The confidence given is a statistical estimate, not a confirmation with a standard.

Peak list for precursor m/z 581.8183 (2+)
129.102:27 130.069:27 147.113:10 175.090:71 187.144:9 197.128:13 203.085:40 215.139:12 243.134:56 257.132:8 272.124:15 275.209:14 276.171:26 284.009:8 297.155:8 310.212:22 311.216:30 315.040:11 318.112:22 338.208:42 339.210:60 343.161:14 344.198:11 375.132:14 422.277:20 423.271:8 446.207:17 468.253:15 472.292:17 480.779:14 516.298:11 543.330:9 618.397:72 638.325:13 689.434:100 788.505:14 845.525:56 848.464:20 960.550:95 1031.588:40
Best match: MADGVAPVFKK (99%)
Mods: none
Elemental formula: C53H87N13O14S
Calculated monoisotopic mass: 1161.6216 Da
Share of listed intensity explained: 66%
Bond coverage: 9 of 10
Source protein: WW domain-binding protein 4 (WBP4, O75554)
Location: 348-358
Protein's organism: Homo sapiens
Order not fixed by the main ion series: P7-V8
Marked peaks:
| m/z | ion |
|---|---|
| 147.113 | y1 |
| 275.209 | y2 |
| 422.277 | y3 |
| 618.397 | y5 |
| 689.434 | y6 |
| 788.505 | y7 |
| 845.525 | y8 |
| 423.271 | y8²⁺ |
| 960.550 | y9 |
| 480.779 | y9²⁺ |
| 1031.588 | y10 |
| 516.298 | y10²⁺ |
| 203.085 | b2 |
| 318.112 | b3 |
| 375.132 | b4 |
| 129.102 | y1-H2O |
| 175.090 | a2 |
| 197.128 | internal PV |
| 272.124 | internal DGV |
| 276.171 | internal FK |
| 343.161 | internal ADGV |
| 344.198 | internal PVF |
| 472.292 | internal PVFK |

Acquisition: organism=Homo sapiens. Frag. method: HCD.